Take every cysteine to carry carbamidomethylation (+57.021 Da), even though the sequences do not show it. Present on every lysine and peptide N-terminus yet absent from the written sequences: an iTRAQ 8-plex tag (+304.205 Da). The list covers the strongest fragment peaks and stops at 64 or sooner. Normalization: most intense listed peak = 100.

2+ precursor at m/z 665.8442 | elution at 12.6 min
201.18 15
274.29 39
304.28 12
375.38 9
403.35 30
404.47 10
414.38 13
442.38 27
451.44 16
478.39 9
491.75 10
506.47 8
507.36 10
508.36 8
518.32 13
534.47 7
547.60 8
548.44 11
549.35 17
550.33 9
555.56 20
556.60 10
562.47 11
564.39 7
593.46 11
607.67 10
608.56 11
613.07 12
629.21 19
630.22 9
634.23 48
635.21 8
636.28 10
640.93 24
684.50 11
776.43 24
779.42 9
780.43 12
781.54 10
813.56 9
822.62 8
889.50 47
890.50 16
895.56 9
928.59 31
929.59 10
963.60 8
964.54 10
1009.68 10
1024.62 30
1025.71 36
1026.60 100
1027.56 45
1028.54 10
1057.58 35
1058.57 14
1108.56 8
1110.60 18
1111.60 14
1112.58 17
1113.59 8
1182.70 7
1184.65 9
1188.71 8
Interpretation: HIEEDEVR (0.99)
Mods: only the fixed ones | Calculated mass: 1329.6831 Da | Error: -7.0 ppm | Intensity explained: 32% | Backbone bonds with an ion: 6 of 7 | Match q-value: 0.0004
Fragment ions:
201.18 15 unknown
274.29 39 y(2)
304.28 12 unknown
375.38 9 unknown
403.35 30 y(3)
404.47 10 y(3) M+1
414.38 13 a(1)
442.38 27 b(1)
451.44 16 unknown
478.39 9 unknown
491.75 10 unknown
506.47 8 unknown
507.36 10 unknown
508.36 8 unknown
518.32 13 y(4)
534.47 7 unknown
547.60 8 unknown
548.44 11 unknown
549.35 17 unknown
550.33 9 unknown
555.56 20 b(2)
556.60 10 unknown
562.47 11 unknown
564.39 7 unknown
593.46 11 unknown
607.67 10 unknown
608.56 11 unknown
613.07 12 unknown
629.21 19 unknown
630.22 9 unknown
634.23 48 unknown
635.21 8 unknown
636.28 10 unknown
640.93 24 unknown
684.50 11 b(3)
776.43 24 y(6)
779.42 9 unknown
780.43 12 unknown
781.54 10 unknown
813.56 9 b(4)
822.62 8 unknown
889.50 47 y(7)
890.50 16 y(7) M+1
895.56 9 unknown
928.59 31 b(5)
929.59 10 b(5) M+1
963.60 8 unknown
964.54 10 unknown
1009.68 10 unknown
1024.62 30 unknown
1025.71 36 unknown
1026.60 100 unknown
1027.56 45 unknown
1028.54 10 unknown
1057.58 35 b(6)
1058.57 14 b(6) M+1
1108.56 8 unknown
1110.60 18 unknown
1111.60 14 unknown
1112.58 17 unknown
1113.59 8 unknown
1182.70 7 unknown
1184.65 9 unknown
1188.71 8 unknown

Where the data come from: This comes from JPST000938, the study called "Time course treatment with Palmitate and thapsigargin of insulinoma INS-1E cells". The specimen is from Rattus rattus. The digest was prepared with trypsin. Data were collected with CID fragmentation on LTQ Orbitrap Velos. Fragment m/z values are accurate only to about 0.5.